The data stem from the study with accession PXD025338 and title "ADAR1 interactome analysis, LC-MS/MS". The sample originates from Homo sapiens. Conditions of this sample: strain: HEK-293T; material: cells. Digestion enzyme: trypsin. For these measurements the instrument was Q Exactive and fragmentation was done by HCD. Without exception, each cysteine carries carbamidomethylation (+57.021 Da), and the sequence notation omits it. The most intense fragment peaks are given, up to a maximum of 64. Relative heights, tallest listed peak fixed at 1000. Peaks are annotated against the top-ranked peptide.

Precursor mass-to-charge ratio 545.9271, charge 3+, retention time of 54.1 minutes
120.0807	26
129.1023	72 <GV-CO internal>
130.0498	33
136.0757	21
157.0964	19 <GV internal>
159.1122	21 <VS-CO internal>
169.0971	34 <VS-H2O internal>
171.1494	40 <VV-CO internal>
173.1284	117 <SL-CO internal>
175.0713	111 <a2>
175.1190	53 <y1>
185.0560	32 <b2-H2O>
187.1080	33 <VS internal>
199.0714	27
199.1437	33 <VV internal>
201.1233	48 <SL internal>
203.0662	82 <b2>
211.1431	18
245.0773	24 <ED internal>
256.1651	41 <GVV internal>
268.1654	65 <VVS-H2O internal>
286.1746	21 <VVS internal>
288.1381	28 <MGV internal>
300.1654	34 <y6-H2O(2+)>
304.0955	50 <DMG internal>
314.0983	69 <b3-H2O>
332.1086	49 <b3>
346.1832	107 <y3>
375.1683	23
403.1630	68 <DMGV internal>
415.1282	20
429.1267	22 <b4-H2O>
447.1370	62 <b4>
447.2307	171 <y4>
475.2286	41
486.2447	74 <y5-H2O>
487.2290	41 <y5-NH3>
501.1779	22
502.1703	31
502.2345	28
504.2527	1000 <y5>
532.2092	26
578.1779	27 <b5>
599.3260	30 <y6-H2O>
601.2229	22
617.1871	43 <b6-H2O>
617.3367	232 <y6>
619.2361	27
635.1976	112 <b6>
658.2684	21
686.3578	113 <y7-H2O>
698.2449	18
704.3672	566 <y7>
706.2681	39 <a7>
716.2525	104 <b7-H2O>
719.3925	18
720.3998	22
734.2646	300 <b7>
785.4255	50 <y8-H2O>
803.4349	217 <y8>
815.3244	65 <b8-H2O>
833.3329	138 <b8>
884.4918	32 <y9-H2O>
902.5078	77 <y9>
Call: DSEDMGVVVSLGTGNR
Match probability: 0.99
Explained intensity: 91%
Backbone bonds with an ion: 13 of 15
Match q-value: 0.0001
Protein: Double-stranded RNA-specific adenosine deaminase (ADAR, P55265)
Protein positions: 877-892
Organism: Homo sapiens
Residues whose order the peaks leave open: D1-S2, G14-N15